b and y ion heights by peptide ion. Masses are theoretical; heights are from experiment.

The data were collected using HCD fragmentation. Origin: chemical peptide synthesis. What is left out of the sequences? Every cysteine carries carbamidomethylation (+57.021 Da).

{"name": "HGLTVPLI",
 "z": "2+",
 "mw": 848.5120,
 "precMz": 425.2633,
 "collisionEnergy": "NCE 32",
 "Mz": [132.102, 195.088, 245.186, 308.172, 342.239, 409.219, 508.288, 718.425],
 "y": [27, 14, 10, 7, 19, 14, 100, 5],
 "annotation": ["y1", "b2", "y2", "b3", "y3", "b4", "b5", "b7"]}

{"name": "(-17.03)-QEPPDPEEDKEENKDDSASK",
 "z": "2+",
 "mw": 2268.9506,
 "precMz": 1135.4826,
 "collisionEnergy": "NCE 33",
 "Mz": [147.113, 234.145, 241.082, 305.182, 338.135, 392.214, 507.241, 550.214, 622.268, 747.831, 750.363, 776.310, 812.353, 860.879, 864.406, 918.393, 966.919, 993.448, 1015.445, 1122.491, 1250.586, 1365.613, 1406.559, 1494.655, 1720.751],
 "y": [3, 11, 1, 6, 11, 22, 17, 3, 14, 4, 5, 2, 3, 100, 8, 3, 4, 5, 43, 8, 11, 6, 2, 4, 8],
 "annotation": ["y1", "y2", "b2", "y3", "b3", "y4", "y5", "b5", "y6", "y13^2+", "y7", "b7", "y14^2+", "y15^2+", "y8", "y16^2+", "y17^2+", "y9", "y18^2+", "y10", "y11", "y12", "b12", "y13", "y15"]}

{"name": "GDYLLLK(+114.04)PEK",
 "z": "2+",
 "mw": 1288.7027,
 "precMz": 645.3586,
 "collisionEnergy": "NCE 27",
 "Mz": [147.113, 173.056, 276.155, 336.119, 373.208, 421.261, 449.203, 477.803, 559.334, 562.287, 615.346, 616.848, 675.371, 728.430, 841.514, 917.509, 954.598, 1117.662, 1143.604],
 "y": [7, 3, 2, 72, 79, 2, 41, 5, 10, 32, 66, 3, 14, 90, 100, 19, 30, 3, 2],
 "annotation": ["y1", "b2", "y2", "b3", "y3", "y6^2+", "b4", "y7^2+", "y8^2+", "b5", "y4", "y9^2+", "b6", "y5", "y6", "b7", "y7", "y8", "b9"]}

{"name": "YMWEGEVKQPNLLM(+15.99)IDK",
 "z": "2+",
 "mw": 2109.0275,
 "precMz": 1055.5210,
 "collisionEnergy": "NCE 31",
 "Mz": [147.113, 262.140, 295.111, 375.224, 481.190, 522.259, 610.233, 635.343, 667.254, 681.811, 748.427, 750.908, 796.297, 815.429, 862.470, 895.365, 908.469, 959.523, 973.989, 1087.582, 1215.677, 1314.745, 1443.788, 1500.809],
 "y": [13, 27, 32, 28, 29, 37, 25, 12, 11, 4, 6, 17, 28, 15, 4, 19, 44, 100, 17, 27, 36, 21, 5, 17],
 "annotation": ["y1", "y2", "b2", "y3", "b3", "y4", "b4", "y5", "b5", "b11^2+", "y6", "y13^2+", "b6", "y14^2+", "y7", "b7", "y15^2+", "y8", "y16^2+", "y9", "y10", "y11", "y12", "y13"]}

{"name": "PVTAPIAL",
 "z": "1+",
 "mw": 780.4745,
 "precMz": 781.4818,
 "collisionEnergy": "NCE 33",
 "Mz": [197.128, 203.139, 298.176, 316.223, 369.213, 413.276, 466.266, 484.313, 579.350, 585.361, 650.387],
 "y": [25, 8, 51, 4, 59, 100, 21, 17, 12, 1, 12],
 "annotation": ["b2", "y2", "b3", "y3", "b4", "y4", "b5", "y5", "b6", "y6", "b7"]}

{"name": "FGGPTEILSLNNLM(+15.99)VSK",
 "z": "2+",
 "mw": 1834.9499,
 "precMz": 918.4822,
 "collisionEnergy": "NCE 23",
 "Mz": [234.145, 333.213, 480.249, 589.262, 702.346, 707.376, 787.927, 815.430, 816.437, 821.419, 902.462, 934.503, 1015.546, 1021.535, 1134.619, 1247.703, 1602.820],
 "y": [30, 10, 20, 30, 40, 10, 20, 50, 40, 50, 10, 30, 10, 100, 100, 50, 10],
 "annotation": ["y2", "y3", "y4", "b6", "b7", "y6", "y14^2+", "b8", "y15^2+", "y7", "b9", "y8", "b10", "y9", "y10", "y11", "b15"]}

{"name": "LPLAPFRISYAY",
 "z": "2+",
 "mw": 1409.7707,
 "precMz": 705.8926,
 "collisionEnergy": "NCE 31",
 "Mz": [182.081, 211.144, 253.118, 324.228, 395.265, 398.247, 416.182, 498.305, 508.764, 544.282, 579.837, 615.356, 649.351, 772.399, 795.488, 919.467, 995.604, 1016.520, 1087.557, 1158.667, 1200.641, 1229.704, 1297.694],
 "y": [30, 59, 13, 22, 26, 2, 1, 2, 6, 2, 2, 2, 21, 2, 2, 3, 3, 100, 42, 4, 30, 4, 7],
 "annotation": ["y1", "b2", "y2", "b3", "b4", "b7^2+", "y3", "b9^2+", "y8^2+", "y9^2+", "b10^2+", "b11^2+", "y11^2+", "y6", "b7", "y7", "b9", "y8", "y9", "b10", "y10", "b11", "y11"]}

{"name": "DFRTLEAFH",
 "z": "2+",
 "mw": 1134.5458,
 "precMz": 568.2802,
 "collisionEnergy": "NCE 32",
 "Mz": [156.077, 303.145, 374.182, 417.211, 419.204, 503.225, 510.767, 633.336, 717.357, 762.378, 833.415, 980.484],
 "y": [100, 9, 4, 1, 1, 2, 51, 1, 2, 8, 15, 22],
 "annotation": ["y1", "y2", "y3", "b7^2+", "b3", "y4", "y8^2+", "b5", "y6", "b6", "b7", "b8"]}

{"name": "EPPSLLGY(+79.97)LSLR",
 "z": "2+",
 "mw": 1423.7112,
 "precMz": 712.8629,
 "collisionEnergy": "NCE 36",
 "Mz": [175.119, 227.103, 288.203, 375.235, 451.231, 488.319, 524.271, 599.815, 637.356, 648.342, 731.349, 788.370, 901.454, 1014.538, 1101.570, 1198.623],
 "y": [20, 6, 6, 10, 2, 9, 1, 6, 1, 15, 9, 100, 87, 21, 25, 49],
 "annotation": ["y1", "b2", "y2", "y3", "y7^2+", "y4", "b5", "y10^2+", "b6", "y11^2+", "y5", "y6", "y7", "y8", "y9", "y10"]}

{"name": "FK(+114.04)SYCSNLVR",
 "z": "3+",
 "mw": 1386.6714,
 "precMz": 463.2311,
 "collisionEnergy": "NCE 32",
 "Mz": [175.119, 194.139, 274.187, 320.658, 374.692, 387.271, 390.214, 477.246, 501.314, 588.346, 640.309, 748.377, 800.340, 887.372, 911.440, 998.472, 1001.415],
 "y": [43, 1, 52, 2, 3, 60, 21, 22, 59, 100, 24, 21, 7, 2, 2, 5, 3],
 "annotation": ["y1", "y3^2+", "y2", "b4^2+", "y6^2+", "y3", "b2", "b3", "y4", "y5", "b4", "y6", "b5", "b6", "y7", "y8", "b7"]}

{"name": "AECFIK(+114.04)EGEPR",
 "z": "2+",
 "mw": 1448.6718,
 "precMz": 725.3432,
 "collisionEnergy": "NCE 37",
 "Mz": [175.119, 201.087, 272.172, 361.118, 458.236, 508.186, 587.278, 829.416, 942.500, 1089.569, 1249.599],
 "y": [19, 21, 83, 43, 42, 7, 43, 100, 70, 50, 22],
 "annotation": ["y1", "b2", "y2", "b3", "y4", "b4", "y5", "y6", "y7", "y8", "y9"]}